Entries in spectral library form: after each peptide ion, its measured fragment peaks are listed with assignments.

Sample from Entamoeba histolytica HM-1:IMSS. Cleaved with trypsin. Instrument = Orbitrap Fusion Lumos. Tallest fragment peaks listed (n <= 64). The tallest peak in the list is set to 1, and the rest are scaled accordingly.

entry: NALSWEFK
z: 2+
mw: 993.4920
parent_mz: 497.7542
110.071 (0.059)
113.071 (0.135)
115.050 (0.055)
116.071 (0.025)
120.081 (0.207) = imm. F
129.066 (0.025)
129.102 (0.288) = y1-H2O
130.065 (0.059)
130.086 (0.124) = y1-NH3
133.043 (0.027)
136.076 (0.128)
141.066 (0.315)
147.113 (0.247) = y1
157.133 (0.125) = int(AL-CO)
158.092 (1.000) = a2
159.091 (0.199) = imm. W
169.060 (0.047) = b2-NH3
173.128 (0.069) = int(LS-CO)
175.119 (0.064)
183.149 (0.025)
185.128 (0.038) = int(AL)
185.165 (0.041)
186.087 (0.533) = b2
197.129 (0.029)
201.124 (0.041) = int(LS)
215.139 (0.025)
217.134 (0.049)
237.124 (0.116)
240.134 (0.104)
244.213 (0.163)
246.124 (0.078) = int(SW-CO)
249.124 (0.027)
254.150 (0.055)
265.118 (0.060)
274.119 (0.181) = int(SW)
276.171 (0.066) = y2-H2O
281.161 (0.042) = b3-H2O
282.145 (0.094) = b3-NH3
294.181 (0.519) = y2
299.171 (0.170) = b3
300.203 (0.100)
316.129 (0.086) = int(WE)
369.195 (0.050)
403.161 (0.220) = int(SWE)
405.214 (0.208) = y6++
423.224 (0.166) = y3
440.280 (0.444)
445.724 (0.083)
463.199 (0.028) = int(WEF)
480.727 (0.097)
516.245 (0.056) = int(LSWE)
550.231 (0.035) = int(SWEF)
597.267 (0.025)
609.303 (0.218) = y4
677.397 (0.026)
678.324 (0.035) = y5-H2O
696.334 (0.780) = y5
751.409 (0.046)
791.407 (0.035) = y6-H2O
806.440 (0.031)
809.418 (0.492) = y6
880.458 (0.104) = y7
890.439 (0.173)
898.477 (0.042)
$$$$
Posterior probability: 0.99

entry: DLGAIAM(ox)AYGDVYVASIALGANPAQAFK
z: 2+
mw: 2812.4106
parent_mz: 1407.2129
213.443 (0.141)
244.213 (0.184)
286.140 (0.387) = b3
357.178 (0.654) = b4
365.216 (0.150) = y3
384.191 (0.161)
470.261 (0.268) = b5
534.907 (0.144)
539.208 (0.146)
541.304 (0.180) = b6
633.295 (0.183)
656.119 (0.160)
661.366 (1.000) = y6
670.321 (0.142) = b7-H2O
718.193 (0.140)
775.409 (0.514) = y7
847.453 (0.194)
890.437 (0.213)
903.465 (0.530) = y9
904.466 (0.543) = y9 isotope
977.508 (0.157)
1016.551 (0.332) = y10
1022.501 (0.170)
1087.592 (0.515) = y11
1088.594 (0.685) = y11 isotope
1193.546 (0.179) = b12
1287.710 (0.322) = y13
1340.603 (0.214)
1358.743 (0.287) = y14
1359.760 (0.713)
1457.820 (0.303) = y15
1620.890 (0.270) = y16
1621.878 (0.574)
1623.870 (0.173)
1720.944 (0.300)
1740.802 (0.187)
1891.987 (0.276) = y19
1892.996 (0.595) = y19 isotope
2056.046 (0.402)
2127.089 (0.344)
2772.431 (0.183)
$$$$
Posterior probability: 0.99